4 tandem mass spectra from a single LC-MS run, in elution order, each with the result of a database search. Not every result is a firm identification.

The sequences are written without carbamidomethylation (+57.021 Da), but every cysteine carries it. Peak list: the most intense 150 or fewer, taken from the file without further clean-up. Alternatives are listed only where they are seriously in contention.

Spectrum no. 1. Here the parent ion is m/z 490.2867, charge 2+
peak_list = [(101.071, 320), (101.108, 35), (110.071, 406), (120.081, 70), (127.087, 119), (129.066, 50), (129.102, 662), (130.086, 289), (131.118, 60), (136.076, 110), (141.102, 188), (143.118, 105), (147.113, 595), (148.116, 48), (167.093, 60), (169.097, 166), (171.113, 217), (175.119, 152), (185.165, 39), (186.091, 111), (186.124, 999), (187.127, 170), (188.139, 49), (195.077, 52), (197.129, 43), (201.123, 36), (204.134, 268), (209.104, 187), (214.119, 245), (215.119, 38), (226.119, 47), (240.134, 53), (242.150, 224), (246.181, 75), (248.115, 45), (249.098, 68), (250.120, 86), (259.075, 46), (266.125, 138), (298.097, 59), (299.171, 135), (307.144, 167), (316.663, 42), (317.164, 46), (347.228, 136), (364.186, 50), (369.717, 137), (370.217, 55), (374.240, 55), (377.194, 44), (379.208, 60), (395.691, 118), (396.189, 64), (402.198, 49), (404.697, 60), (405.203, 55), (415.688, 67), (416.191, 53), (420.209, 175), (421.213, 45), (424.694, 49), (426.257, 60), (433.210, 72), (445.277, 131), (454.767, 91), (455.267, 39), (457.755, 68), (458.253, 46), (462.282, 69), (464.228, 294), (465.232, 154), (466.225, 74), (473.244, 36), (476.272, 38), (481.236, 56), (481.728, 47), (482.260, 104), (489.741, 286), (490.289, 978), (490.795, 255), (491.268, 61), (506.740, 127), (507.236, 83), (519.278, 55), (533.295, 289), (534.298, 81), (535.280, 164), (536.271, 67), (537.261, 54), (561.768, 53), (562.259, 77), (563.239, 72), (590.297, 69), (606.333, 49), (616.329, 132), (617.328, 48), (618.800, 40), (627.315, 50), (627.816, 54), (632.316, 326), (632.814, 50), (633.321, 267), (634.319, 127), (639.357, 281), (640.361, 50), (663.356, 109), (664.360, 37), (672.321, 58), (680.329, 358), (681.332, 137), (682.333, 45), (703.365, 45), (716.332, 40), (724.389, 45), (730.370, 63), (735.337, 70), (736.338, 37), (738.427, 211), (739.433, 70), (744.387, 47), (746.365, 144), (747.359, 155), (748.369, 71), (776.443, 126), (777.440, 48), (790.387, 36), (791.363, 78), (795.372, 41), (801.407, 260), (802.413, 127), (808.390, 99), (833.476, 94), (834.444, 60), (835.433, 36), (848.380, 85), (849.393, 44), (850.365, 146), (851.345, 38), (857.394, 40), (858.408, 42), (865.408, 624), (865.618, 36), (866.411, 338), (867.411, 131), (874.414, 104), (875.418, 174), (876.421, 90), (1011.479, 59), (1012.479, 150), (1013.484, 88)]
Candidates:
* HQLLNAGVK (80%)
Measured neutral mass: 978.559 Da
Fragment annotation:
| m/z | ion |
|---|---|
| 147.113 | y1 +K |
| 246.181 | y2 +V |
| 374.240 | y4 +AG |
| 266.125 | b2 +HQ |
| 379.208 | b3 +L |
| 606.333 | b5 +LN |
| 129.102 | y1-H2O |
| 130.086 | y1-NH3 |
| 248.115 | b2-H2O |
| 249.098 | b2-NH3 |
| 490.289 | precursor²⁺ |
| 101.071 | Q immonium |
| 101.108 | K immonium |
| 110.071 | H immonium |
| 148.116 | y1 M+1 |
Probable second peptide in the scan: LGQM[+15.9949]GETVK (2+), giving b2 171.113, b3 299.171, y3 347.228, y4 476.272, y5 533.295, y6 680.329, y7 808.390, y8 865.408

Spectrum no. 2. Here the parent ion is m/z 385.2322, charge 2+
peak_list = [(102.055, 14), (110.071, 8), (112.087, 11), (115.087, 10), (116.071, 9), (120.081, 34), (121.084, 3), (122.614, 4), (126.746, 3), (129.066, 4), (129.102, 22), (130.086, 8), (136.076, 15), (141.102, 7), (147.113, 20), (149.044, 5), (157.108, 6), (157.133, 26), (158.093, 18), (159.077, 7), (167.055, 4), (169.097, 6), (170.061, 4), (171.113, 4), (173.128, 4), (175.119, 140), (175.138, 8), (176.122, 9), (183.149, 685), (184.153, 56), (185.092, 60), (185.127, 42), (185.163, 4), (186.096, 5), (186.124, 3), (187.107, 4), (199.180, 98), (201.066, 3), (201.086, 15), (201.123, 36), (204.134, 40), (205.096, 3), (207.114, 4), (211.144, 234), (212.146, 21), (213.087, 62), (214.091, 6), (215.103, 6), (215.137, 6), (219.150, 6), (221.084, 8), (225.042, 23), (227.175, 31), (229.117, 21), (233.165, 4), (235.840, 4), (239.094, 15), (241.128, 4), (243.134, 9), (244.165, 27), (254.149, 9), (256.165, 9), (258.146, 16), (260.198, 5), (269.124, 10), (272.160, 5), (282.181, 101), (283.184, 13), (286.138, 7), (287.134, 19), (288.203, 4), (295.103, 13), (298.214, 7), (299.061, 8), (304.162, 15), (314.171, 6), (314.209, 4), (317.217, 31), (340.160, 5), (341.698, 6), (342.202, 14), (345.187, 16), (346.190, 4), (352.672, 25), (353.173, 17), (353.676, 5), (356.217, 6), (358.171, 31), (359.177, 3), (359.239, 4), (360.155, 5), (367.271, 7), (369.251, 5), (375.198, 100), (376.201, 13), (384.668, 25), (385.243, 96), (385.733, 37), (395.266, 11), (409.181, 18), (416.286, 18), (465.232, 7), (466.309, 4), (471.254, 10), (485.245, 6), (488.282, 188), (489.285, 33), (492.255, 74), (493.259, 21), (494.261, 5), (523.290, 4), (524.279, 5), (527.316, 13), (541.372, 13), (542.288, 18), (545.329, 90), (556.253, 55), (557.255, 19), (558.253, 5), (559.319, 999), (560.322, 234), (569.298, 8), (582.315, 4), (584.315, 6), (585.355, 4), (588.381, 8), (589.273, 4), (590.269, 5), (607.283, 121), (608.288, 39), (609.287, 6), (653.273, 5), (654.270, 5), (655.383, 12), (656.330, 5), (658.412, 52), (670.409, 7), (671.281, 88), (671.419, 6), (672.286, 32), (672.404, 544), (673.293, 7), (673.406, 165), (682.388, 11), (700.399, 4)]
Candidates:
* IPALAER (25%)
* LPAIAER (25%)
* LPALAER (25%)
* PIALAER (5%)
Measured neutral mass: 768.450 Da
Fragment annotation under the best match:
| m/z | ion |
|---|---|
| 175.119 | y1 +R |
| 304.162 | y2 +E |
| 375.198 | y3 +A |
| 488.282 | y4 +L |
| 559.319 | y5 +A |
| 211.144 | b2 +IP |
| 282.181 | b3 +A |
| 395.266 | b4 +L |
| 157.108 | y1-H2O |
| 158.093 | y1-NH3 |
| 287.134 | y2-NH3 |
| 358.171 | y3-NH3 |
| 471.254 | y4-NH3 |
| 542.288 | y5-NH3 |
| 183.149 | a2 |
| 367.271 | a4 |
| 141.102 | internal PA-CO |
| 157.133 | internal AL-CO |
| 169.097 | internal PA |
| 185.127 | internal AL |
| 201.086 | internal AE |
| 256.165 | internal ALA |
| 314.171 | internal LAE |
| 102.055 | E immonium |
| 112.087 | R-NH3 immonium |
| 176.122 | y1 M+1 |
| 184.153 | a2 M+1 |
| 212.146 | b2 M+1 |
| 283.184 | b3 M+1 |
| 359.177 | y3-NH3 M+1 |
| 376.201 | y3 M+1 |
| 489.285 | y4 M+1 |
| 560.322 | y5 M+1 |

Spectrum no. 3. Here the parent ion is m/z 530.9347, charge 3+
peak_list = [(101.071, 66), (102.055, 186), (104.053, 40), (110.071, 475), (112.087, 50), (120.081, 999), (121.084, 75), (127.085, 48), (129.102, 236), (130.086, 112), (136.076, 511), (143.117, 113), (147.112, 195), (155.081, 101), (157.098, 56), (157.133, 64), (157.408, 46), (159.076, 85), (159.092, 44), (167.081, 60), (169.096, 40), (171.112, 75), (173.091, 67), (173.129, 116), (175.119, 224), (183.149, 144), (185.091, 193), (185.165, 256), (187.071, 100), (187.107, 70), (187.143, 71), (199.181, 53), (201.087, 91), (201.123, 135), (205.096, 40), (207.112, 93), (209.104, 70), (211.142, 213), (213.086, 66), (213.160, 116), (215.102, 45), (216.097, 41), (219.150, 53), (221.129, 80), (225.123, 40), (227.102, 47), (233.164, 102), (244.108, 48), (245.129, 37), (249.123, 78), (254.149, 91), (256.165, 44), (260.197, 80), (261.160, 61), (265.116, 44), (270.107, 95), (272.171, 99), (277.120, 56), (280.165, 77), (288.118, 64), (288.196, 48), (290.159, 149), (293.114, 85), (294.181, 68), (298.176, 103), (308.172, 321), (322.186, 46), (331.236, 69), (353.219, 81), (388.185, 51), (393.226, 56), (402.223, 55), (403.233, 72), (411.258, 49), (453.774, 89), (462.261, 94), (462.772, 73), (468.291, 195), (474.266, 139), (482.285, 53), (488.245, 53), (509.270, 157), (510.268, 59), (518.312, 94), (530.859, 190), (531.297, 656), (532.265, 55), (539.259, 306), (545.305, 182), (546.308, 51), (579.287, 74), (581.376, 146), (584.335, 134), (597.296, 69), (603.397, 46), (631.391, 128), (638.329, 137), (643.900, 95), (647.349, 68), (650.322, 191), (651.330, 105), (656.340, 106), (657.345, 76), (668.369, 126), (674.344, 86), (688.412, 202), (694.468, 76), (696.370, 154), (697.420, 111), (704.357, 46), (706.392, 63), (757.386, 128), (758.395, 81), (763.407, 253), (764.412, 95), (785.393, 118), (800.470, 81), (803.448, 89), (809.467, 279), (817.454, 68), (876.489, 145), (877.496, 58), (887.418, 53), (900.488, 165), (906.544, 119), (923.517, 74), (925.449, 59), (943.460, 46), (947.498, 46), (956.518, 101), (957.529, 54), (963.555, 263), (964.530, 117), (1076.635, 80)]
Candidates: none found
Measured neutral mass: 1589.782 Da

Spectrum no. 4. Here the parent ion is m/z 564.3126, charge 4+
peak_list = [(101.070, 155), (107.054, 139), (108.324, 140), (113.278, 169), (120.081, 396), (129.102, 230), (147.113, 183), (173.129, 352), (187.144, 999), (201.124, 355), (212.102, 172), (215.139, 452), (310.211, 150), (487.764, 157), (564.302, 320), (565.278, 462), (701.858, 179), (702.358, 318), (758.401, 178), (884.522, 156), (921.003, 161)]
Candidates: no peptide assigned
Measured neutral mass: 2253.221 Da

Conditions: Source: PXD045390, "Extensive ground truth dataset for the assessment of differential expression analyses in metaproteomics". Digestion enzyme: trypsin. How were the spectra acquired? On Orbitrap Exploris 480, using HCD.